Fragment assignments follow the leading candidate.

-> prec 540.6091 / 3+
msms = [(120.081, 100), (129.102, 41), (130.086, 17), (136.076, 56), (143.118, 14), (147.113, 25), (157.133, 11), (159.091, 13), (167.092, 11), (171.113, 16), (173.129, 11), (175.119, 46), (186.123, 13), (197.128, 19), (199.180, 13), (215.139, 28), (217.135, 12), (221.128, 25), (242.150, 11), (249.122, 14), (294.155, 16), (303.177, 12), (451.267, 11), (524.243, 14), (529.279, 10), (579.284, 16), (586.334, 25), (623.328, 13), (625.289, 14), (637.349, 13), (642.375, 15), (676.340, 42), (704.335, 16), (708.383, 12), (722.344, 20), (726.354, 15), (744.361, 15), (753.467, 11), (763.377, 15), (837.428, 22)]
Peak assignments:
- 175.119: y1
- 303.177: y2
- 579.284: y4
- 676.340: y5
- 763.377: y6
- 294.155: b2
- 744.361: b6
- 726.354: b6-18
- 167.092: a1
- 120.081: Imm-F
- 136.076: Imm-Y
Candidates:
- (cam)-HVISYSLSPFEQR: 0.50
- H(cam)VISYSLSPFEQR: 0.20
The peaks do not settle the modification site.

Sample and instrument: The sample was taken from Mus musculus. Enzyme used for proteolysis: trypsin. The fragmentation method was HCD, and the measurements were made on Q Exactive Plus.